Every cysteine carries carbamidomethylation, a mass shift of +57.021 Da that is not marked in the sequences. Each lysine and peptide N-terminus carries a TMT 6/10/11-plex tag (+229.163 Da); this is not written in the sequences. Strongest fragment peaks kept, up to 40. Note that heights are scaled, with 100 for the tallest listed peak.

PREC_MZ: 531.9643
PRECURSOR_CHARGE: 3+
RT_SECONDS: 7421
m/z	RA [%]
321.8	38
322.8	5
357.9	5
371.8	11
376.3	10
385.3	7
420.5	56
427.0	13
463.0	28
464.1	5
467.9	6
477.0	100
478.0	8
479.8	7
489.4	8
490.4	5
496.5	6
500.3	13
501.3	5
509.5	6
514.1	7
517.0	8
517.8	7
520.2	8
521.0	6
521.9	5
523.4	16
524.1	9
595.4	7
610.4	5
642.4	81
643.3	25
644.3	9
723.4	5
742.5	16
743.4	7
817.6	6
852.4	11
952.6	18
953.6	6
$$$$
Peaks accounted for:
mz,ion
385.3,y3
642.4,y5
321.8,y5 2+
852.4,y7
427.0,y7 2+
500.3,y8 2+
595.4,b3
742.5,b4
371.8,b4 2+
420.5,b5 2+
952.6,b6
477.0,b6 2+
467.9,b6-H2O 2+
643.3,y5 isotope
743.4,b4 isotope
953.6,b6 isotope
Best candidate: HIDFPIPCPLR
Chance of being right: 99%
Modified residues: only the fixed ones | Calculated monoisotopic mass: 1592.8700 Da | Backbone bonds with an ion: 5 of 10 | Source protein: Mitogen-activated protein kinase kinase kinase kinase 3 (MAP4K3, Q8IVH8) | Protein positions: 713-723 | Taxon: Homo sapiens | Neutral mass: 1592.871 Da

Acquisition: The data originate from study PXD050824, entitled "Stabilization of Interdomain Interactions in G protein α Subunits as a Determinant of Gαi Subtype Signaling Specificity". Sample species: Homo sapiens. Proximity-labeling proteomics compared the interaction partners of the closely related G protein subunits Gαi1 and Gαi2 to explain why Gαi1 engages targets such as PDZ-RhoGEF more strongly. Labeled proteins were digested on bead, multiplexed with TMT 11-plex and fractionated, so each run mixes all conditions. Proteins were proteolysed with trypsin. Mass spectrometer Orbitrap Fusion, fragmentation CID. Fragments were measured at unit resolution, so match them within 0.5 m/z.